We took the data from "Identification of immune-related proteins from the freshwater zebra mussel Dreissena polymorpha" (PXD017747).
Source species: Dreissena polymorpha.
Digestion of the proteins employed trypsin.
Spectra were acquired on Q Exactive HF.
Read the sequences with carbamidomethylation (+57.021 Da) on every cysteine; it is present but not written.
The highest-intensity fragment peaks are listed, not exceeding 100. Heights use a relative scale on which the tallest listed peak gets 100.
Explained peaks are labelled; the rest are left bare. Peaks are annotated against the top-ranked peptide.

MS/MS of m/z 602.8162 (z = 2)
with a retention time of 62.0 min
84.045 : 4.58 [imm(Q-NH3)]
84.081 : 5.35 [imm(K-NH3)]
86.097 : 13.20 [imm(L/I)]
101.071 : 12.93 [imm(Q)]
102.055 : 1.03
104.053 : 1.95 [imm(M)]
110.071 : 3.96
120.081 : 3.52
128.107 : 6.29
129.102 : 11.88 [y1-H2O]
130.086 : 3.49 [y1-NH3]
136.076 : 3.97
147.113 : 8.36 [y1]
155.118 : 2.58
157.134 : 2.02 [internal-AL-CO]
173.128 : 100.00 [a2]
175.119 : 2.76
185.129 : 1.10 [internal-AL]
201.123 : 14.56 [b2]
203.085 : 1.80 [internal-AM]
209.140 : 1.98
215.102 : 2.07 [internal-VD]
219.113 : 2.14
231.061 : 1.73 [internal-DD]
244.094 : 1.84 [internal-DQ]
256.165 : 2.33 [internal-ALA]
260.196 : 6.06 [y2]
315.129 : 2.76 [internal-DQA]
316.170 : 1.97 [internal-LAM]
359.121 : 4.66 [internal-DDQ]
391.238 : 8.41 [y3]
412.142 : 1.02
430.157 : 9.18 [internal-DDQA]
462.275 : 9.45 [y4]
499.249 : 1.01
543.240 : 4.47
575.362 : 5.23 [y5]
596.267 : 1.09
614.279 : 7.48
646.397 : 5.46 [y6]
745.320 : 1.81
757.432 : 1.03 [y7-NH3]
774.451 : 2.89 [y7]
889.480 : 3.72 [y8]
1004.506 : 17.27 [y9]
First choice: TVDDQALAMLK, probability 99%
PTMs: none
Molecular formula: C51H89N13O18S
Error: +0.8 ppm
Share of listed intensity explained: 86%
Cleavages seen: 9 of 10
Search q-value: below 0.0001
Protein: Ankyrin (DPMN_032705, A0A9D4RI74)
Residues: 548-558
Taxon: Dreissena polymorpha